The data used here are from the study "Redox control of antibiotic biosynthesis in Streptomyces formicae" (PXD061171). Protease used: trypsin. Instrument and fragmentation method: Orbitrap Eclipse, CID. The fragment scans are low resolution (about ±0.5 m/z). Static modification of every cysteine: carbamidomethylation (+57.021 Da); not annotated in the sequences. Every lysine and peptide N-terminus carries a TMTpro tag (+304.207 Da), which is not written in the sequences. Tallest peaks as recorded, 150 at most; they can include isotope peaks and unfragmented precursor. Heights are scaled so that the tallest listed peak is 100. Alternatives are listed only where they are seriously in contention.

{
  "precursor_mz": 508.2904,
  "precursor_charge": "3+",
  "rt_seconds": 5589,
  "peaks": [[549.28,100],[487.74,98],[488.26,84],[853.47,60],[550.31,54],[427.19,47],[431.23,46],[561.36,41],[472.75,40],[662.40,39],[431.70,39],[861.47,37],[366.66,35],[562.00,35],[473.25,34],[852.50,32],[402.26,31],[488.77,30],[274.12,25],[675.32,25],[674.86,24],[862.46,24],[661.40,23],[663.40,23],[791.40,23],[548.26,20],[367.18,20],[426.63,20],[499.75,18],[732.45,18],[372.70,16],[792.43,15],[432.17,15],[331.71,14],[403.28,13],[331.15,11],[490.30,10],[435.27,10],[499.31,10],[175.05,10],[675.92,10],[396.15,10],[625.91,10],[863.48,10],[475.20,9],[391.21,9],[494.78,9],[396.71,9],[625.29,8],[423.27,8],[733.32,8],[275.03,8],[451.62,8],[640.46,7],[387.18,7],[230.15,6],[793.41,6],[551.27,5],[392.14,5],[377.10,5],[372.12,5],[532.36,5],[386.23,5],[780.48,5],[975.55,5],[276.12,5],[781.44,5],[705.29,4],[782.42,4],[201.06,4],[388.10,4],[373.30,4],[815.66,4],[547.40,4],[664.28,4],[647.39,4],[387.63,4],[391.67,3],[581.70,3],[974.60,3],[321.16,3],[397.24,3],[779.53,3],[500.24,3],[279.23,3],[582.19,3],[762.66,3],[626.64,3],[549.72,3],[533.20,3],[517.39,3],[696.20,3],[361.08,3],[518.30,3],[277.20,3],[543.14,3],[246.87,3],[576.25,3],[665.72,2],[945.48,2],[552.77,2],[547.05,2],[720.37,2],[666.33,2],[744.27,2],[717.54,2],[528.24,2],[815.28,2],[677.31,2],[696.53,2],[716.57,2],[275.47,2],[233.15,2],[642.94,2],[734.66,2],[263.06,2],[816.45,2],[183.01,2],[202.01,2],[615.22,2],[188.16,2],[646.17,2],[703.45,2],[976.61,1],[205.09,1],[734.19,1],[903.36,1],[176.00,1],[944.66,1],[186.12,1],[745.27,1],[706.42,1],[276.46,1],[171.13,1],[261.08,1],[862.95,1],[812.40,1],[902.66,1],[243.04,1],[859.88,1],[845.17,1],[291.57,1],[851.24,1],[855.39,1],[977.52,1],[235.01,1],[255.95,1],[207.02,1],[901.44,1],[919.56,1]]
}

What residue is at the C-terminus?
Residue: arginine (R).

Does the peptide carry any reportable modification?
No, nothing to report.

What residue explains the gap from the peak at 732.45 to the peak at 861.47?
Delta = 129.02; match: glutamate (E) (residue mass 129.04).

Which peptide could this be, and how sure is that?
AGDLAELFQVR
P(correct): 99%
Lower-ranked matches: none in contention

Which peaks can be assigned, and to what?
y1 (175.05); y2 (274.12); y3 (402.26); y4 (549.28); y5 (662.40); y5^2 (331.71); y6 (791.40); y6^2 (396.15); y8 (975.55); b3 (548.26); b4 (661.40); b5 (732.45); b5^2 (366.66); b6 (861.47); b6^2 (431.23); b7 (974.60); b7^2 (487.74); b8^2 (561.36); b9^2 (625.29); b10^2 (675.32); b5 isotope (733.32); y8 isotope (976.61)

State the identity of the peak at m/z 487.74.
You are looking at b7^2 at m/z 487.74, which corresponds to the first 7 residues (AGDLAEL), charge 2+.